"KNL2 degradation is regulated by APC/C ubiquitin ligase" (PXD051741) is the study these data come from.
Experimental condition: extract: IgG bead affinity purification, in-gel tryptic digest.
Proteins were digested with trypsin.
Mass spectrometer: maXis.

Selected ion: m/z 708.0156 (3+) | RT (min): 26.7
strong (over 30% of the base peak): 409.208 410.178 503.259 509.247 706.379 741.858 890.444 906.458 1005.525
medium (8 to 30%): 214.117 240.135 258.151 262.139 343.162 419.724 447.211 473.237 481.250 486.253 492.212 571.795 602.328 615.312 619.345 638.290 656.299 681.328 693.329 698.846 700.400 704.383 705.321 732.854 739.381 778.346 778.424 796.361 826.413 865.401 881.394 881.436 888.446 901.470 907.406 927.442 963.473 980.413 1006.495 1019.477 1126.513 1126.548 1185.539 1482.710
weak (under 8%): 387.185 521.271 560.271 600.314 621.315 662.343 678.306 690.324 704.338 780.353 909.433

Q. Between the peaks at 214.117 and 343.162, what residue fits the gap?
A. Difference 129.045, in line with glutamate (E) (residue mass 129.043).

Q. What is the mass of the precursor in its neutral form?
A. 2121.025 Da, which is the difference m/z − 1.00728 multiplied by 3.

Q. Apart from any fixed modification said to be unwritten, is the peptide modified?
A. No reportable modification.

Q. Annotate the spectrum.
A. 214.117: b2; 343.162: b3; 473.237: y9-H2O++; 503.259: y5; 602.328: y6; 693.329: y13++; 732.854: y14-H2O++; 739.381: y7; 741.858: y14++; 826.413: y8; 881.436: y17-H2O++; 890.444: y17++; 963.473: y9; 1126.548: y10; 1482.710: y14

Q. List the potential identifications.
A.
- VNEPSIPTSAYHSHVPSSGR (high)
Probably mixed in: GQSHVEASPLFDK, charge 2, m/z 707.85; its peaks: 262.139: y2; 409.208: y3; 410.178: b4; 509.247: b5; 619.345: y5; 638.290: b6; 706.379: y6; 796.361: b8; 906.458: y8; 1005.525: y9; 1006.495: b10